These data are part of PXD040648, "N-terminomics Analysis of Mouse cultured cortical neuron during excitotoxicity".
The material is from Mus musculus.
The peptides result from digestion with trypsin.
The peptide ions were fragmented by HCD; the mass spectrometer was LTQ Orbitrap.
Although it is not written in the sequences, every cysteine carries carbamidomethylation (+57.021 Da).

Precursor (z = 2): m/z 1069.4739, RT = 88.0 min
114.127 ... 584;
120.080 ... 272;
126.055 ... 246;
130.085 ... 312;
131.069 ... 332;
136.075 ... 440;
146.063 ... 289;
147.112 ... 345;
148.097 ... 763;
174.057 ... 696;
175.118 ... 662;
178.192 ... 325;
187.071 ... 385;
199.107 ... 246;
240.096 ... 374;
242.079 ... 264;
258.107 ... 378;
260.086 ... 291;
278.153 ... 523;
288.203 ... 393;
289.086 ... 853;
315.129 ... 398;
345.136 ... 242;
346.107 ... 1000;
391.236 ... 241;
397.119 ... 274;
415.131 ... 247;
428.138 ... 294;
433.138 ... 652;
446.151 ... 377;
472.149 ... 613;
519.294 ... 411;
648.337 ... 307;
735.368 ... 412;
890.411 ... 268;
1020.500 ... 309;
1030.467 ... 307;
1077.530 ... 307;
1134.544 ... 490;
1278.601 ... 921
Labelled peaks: 130.085 = y1-NH3 | 146.063 = a1 | 147.112 = y1 | 174.057 = b1 | 187.071 = internal-GE | 199.107 = internal-PT | 240.096 = internal-EQ-H2O | 242.079 = internal-DGS-H2O | 258.107 = internal-EQ | 260.086 = internal-DGS | 278.153 = y2 | 289.086 = b2 | 315.129 = internal-GEQ | 346.107 = b3 | 391.236 = y3 | 415.131 = b4-H2O | 433.138 = b4 | 472.149 = b5-H2O | 519.294 = y4 | 648.337 = y5 | 735.368 = y6 | 1020.500 = y9 | 1077.530 = y10 | 1134.544 = y11 | 1278.601 = y13
ID: [Acetyl]-MDGSGEQLGSGGPTSSEQIMK
Confidence in the match: very strong
PTMs: acetylation on the N-terminus; Elemental formula: C85H140N24O36S2; Calculated monoisotopic mass: 2136.9303 Da; Precursor error: +1.4 ppm; Intensity explained: 66%; Order not shown by the fragments: G5-L8, G9-S10, P13-S15